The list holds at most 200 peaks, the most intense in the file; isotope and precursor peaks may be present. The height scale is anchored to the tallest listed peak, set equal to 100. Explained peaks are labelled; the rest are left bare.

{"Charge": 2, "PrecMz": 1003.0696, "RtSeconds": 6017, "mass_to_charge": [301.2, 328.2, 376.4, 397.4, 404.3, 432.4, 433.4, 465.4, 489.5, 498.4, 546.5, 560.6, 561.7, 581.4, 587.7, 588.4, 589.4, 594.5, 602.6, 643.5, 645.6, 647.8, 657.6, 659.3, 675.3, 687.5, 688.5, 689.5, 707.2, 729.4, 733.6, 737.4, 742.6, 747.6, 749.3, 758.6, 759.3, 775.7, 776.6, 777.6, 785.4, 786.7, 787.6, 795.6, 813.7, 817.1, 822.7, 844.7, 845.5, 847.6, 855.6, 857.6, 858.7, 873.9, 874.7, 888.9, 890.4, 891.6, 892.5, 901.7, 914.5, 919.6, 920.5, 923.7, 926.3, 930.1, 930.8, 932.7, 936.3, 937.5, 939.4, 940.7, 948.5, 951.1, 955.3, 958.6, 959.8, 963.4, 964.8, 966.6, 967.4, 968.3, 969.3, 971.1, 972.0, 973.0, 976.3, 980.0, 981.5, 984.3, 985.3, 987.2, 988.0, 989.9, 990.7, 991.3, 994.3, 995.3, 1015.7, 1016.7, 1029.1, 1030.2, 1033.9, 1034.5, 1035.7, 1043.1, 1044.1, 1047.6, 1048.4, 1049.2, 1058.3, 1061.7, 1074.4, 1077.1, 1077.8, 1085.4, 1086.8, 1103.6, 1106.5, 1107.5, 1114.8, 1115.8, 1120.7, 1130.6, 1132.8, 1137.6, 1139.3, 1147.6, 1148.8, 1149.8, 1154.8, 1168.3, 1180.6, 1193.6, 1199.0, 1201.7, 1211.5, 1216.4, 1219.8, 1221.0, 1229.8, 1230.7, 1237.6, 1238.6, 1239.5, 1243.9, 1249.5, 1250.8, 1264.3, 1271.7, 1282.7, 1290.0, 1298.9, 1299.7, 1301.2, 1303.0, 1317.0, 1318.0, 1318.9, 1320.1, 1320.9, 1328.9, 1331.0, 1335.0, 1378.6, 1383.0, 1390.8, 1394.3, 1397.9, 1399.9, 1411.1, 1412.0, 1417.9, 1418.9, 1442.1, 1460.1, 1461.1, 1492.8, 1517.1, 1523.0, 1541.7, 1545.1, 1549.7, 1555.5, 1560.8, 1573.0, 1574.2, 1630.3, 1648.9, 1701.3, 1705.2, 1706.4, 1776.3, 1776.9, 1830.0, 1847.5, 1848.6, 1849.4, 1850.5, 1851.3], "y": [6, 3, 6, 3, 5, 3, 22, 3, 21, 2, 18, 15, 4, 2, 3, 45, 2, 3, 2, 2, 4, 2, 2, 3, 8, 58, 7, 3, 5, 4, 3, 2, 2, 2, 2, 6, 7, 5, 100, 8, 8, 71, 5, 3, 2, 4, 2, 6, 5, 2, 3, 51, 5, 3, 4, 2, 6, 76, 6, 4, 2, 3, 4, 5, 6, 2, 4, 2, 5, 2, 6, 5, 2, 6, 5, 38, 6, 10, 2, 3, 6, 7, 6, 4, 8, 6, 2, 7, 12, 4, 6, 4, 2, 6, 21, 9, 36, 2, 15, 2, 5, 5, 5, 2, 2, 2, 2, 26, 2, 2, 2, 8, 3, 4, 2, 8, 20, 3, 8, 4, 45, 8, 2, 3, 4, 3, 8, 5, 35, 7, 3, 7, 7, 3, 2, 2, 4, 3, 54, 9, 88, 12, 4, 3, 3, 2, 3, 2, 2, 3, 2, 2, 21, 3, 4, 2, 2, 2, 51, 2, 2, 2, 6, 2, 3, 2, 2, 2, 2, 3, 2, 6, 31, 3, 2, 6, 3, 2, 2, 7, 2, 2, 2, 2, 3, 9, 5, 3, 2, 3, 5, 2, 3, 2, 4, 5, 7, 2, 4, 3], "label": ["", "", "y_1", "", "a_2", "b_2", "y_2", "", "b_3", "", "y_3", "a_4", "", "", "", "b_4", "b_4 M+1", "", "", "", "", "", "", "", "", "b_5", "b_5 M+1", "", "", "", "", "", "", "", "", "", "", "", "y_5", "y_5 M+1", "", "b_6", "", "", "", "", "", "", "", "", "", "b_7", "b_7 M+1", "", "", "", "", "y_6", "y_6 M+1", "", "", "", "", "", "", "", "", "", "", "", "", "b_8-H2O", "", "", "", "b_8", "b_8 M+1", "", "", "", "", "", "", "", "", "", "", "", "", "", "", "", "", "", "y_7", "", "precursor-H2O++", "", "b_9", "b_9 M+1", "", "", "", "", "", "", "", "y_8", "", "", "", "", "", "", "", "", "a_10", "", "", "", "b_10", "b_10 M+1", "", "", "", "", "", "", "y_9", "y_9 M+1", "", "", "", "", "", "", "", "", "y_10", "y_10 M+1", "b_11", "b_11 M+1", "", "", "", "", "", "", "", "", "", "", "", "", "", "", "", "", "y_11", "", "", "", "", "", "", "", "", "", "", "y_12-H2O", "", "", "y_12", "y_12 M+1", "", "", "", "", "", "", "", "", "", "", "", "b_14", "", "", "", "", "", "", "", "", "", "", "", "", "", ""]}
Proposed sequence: [+229.1629]-AMGVVVATGVN[+0.9840]TEIGK[+229.1629]
Probability correct: 0.99
Other possibilities: n/a
Modified residues: a TMT 6/10/11-plex tag on the N-terminus, deamidation on N11 and a TMT 6/10/11-plex tag on K16; Chemical formula: C82[13C]8H155N19[15N]2O27S; Calculated monoisotopic mass: 2004.1331 Da; Precursor mass error: -4.2 ppm; Share of listed intensity explained: 63%; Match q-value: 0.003; Protein match: Sarcoplasmic/endoplasmic reticulum calcium ATPase 2 (Atp2a2, O55143); Location: 219-234; Stretches of unproven order: A1-M2, T12-E13

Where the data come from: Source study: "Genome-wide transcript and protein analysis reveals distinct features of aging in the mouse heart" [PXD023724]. The sample analysed here came from Mus musculus. Sample conditions: strain: Diversity Outbred; material: heart; mixed in run: 10 mice of ages 6, 12 and 18 months, both sexes. Enzyme used for proteolysis: trypsin. The measurements used Orbitrap Fusion as the mass spectrometer and CID for fragmentation. MS2 resolution: low (0.5 m/z tolerance).